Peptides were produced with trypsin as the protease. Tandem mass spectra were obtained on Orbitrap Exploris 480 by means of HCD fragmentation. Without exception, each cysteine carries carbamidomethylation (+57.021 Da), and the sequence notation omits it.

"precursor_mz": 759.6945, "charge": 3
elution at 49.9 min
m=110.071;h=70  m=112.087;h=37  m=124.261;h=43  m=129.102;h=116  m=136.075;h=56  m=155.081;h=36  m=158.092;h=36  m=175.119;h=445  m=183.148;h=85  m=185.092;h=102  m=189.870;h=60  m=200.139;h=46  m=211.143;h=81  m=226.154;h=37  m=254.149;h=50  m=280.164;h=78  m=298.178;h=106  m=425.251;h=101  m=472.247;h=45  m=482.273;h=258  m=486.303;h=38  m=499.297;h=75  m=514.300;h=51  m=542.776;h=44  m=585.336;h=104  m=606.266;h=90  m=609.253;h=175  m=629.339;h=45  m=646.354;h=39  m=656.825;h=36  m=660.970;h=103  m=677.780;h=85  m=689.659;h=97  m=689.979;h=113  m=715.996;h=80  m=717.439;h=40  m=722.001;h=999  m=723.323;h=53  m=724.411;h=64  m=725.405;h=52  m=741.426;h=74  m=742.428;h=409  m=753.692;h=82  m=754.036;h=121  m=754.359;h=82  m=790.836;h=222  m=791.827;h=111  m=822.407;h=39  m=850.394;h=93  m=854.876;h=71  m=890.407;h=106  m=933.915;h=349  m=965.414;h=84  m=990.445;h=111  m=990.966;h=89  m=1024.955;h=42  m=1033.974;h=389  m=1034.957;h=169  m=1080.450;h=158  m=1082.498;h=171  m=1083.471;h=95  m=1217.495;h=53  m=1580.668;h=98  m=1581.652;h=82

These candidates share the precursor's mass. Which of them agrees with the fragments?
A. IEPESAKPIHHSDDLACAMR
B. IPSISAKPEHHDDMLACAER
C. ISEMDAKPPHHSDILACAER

(B)
Series b and y, matched ions: 2 for A, 19 for B and 4 for C.

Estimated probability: 0.99
Matched peaks: 110.07 (immonium H); 112.09 (immonium R-NH3); 158.09 (y1-NH3); 175.12 (y1); 183.15 (a2); 185.09 (int PS); 200.14 (int AK); 211.14 (b2); 226.15 (int KP); 280.16 (b3-H2O); 298.18 (b3); 606.27 (y5); 609.25 (y10^2+); 656.83 (b12^2+); 677.78 (y11^2+); 722.00 (y19^3+); 753.69 (precursor-H2O^3+); 754.04 (precursor-NH3^3+); 790.84 (y13^2+); 850.39 (y7); 854.88 (y14^2+); 890.41 (y15^2+); 933.92 (y16^2+); 965.41 (y8); 990.45 (y17^2+); 1024.96 (y18-H2O^2+); 1033.97 (y18^2+); 1080.45 (y9); 1082.50 (y19^2+); 1217.50 (y10); 1580.67 (y13)